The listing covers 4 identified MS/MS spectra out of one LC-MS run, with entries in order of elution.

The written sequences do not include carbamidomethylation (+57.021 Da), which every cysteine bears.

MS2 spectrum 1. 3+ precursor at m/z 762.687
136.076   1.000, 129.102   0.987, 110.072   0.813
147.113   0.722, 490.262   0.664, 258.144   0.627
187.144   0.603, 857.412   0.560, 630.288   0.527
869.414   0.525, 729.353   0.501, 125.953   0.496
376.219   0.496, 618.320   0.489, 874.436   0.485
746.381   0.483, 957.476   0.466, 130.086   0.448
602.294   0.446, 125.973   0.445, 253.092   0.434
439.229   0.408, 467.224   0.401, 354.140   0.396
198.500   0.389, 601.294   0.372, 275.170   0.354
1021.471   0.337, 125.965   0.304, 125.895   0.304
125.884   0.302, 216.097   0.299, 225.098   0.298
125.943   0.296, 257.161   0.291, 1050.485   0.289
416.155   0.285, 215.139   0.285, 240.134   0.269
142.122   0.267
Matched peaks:
147.113 → y1 +K
275.170 → y2 +Q
376.219 → y3 +T
490.262 → y4 +N
618.320 → y5 +Q
746.381 → y6 +Q
874.436 → y7 +Q
1021.471 → y8 +M(+15.99)
215.139 → b2 +IT
467.224 → b4 +DH
630.288 → b5 +Y
1050.485 → b8 +KEY
129.102 → y1-H2O
130.086 → y1-NH3
257.161 → y2-H2O
258.144 → y2-NH3
601.294 → y5-NH3
729.353 → y6-NH3
857.412 → y7-NH3
957.476 → y8-CH4SO
869.414 → b7-H2O
187.144 → a2
439.229 → a4
602.294 → a5
216.097 → int. SQ
225.098 → int. DH-CO
253.092 → int. DH
354.140 → int. TDH
416.155 → int. DHY
110.072 → immonium H
136.076 → immonium Y
Potential peptides: {"ITDHYKEYSQM(+15.99)QQQNTQK": "99%"}
Source protein: PHD finger protein 10 (PHF10, Q8WUB8)
Observed mass: 2285.039 Da

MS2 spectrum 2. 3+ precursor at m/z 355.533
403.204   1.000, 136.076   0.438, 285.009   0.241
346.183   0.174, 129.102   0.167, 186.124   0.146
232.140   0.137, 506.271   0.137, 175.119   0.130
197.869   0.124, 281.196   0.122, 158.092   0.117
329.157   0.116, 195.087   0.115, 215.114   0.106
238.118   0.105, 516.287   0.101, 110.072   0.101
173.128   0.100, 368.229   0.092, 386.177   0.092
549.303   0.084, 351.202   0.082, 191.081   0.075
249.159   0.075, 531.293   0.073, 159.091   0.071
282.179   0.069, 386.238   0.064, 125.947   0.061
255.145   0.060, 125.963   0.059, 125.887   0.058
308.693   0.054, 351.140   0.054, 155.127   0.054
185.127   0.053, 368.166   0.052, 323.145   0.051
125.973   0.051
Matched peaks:
175.119 → y1 +R
232.140 → y2 +G
346.183 → y3 +N
403.204 → y4 +G
516.287 → y5 +L
186.124 → b2 +GK
549.303 → b5 +LYS
158.092 → y1-NH3
215.114 → y2-NH3
329.157 → y3-NH3
386.177 → y4-NH3
281.196 → b3-H2O
282.179 → b3-NH3
531.293 → b5-H2O
351.202 → b7-H2O 2+
136.076 → immonium Y
Potential peptides: {"GKLYSLGNGR": "98%"}
Source protein: 2',3'-cyclic-nucleotide 3'-phosphodiesterase (CNP, P09543)
Observed mass: 1063.577 Da

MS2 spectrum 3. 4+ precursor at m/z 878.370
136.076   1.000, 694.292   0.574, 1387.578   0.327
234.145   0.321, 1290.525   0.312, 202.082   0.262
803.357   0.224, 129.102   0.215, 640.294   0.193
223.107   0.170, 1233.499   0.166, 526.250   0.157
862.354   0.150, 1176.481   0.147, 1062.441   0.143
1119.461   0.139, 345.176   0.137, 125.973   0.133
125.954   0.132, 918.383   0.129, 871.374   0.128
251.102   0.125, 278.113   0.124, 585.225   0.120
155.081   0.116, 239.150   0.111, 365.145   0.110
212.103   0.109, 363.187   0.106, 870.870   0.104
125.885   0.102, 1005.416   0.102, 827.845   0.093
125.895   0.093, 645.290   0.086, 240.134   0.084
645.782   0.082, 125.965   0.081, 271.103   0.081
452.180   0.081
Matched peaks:
234.145 → y2 +SK
363.187 → y3 +E
526.250 → y4 +Y
640.294 → y5 +N
803.357 → y6 +Y
918.383 → y7 +D
1005.416 → y8 +S
1062.441 → y9 +G
1119.461 → y10 +G
1176.481 → y11 +G
1233.499 → y12 +G
1290.525 → y13 +G
1387.578 → y14 +P
694.292 → y14 2+
129.102 → y1-H2O
345.176 → y3-H2O
239.150 → b2-H2O
240.134 → b2-NH3
645.290 → b12-H2O 2+
645.782 → b12-NH3 2+
827.845 → b15-NH3 2+
870.870 → b16-H2O 2+
155.081 → int. PG
202.082 → int. SN
212.103 → int. PGG
223.107 → int. SY-CO
251.102 → int. SY
278.113 → int. YN
365.145 → int. YSN
452.180 → int. SYSN
136.076 → immonium Y
871.374 → b16-H2O 2+ isotope
Potential peptides: {"QKGYNHGQGSYSYSNSYNSPGGGGGSDYNYESK picked at isotope +1": "85%"}
Source protein: Interleukin enhancer-binding factor 3 (ILF3, Q12906)
Observed mass: 3509.451 Da (M+1 peak)

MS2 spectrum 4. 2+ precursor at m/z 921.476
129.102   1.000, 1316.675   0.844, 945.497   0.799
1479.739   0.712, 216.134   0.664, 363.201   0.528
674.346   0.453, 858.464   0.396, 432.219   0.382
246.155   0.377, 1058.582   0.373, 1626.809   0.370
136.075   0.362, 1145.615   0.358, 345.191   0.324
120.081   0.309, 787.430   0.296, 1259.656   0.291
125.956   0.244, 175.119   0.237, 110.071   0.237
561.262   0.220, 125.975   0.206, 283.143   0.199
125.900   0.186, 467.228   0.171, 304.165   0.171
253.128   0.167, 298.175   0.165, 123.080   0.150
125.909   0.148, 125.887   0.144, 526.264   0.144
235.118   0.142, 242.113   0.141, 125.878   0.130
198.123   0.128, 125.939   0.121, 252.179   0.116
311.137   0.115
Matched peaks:
175.119 → y1 +R
246.155 → y2 +A
432.219 → y4 +GE
561.262 → y5 +E
674.346 → y6 +L
787.430 → y7 +I
858.464 → y8 +A
945.497 → y9 +S
1058.582 → y10 +L
1145.615 → y11 +S
1259.656 → y12 +N
1316.675 → y13 +G
1479.739 → y14 +Y
1626.809 → y15 +F
216.134 → b2 +SK
363.201 → b3 +F
526.264 → b4 +Y
198.123 → b2-H2O
345.191 → b3-H2O
283.143 → int. FY-CO
311.137 → int. FY
120.081 → immonium F
136.075 → immonium Y
Potential peptides: {"SKFYGNSLSAILEGEAR": "99%"}
Source protein: Oxysterol-binding protein-related protein 8 (OSBPL8, Q9BZF1)
Observed mass: 1840.937 Da

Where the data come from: Source organism: Homo sapiens. Sample details: strain: Daudi; material: Burkitt lymphoma cells; extract: phosphotyrosine enrichment; method: Q Exactive LC-MS/MS. Protease: trypsin. The technique used to fragment the peptides was HCD.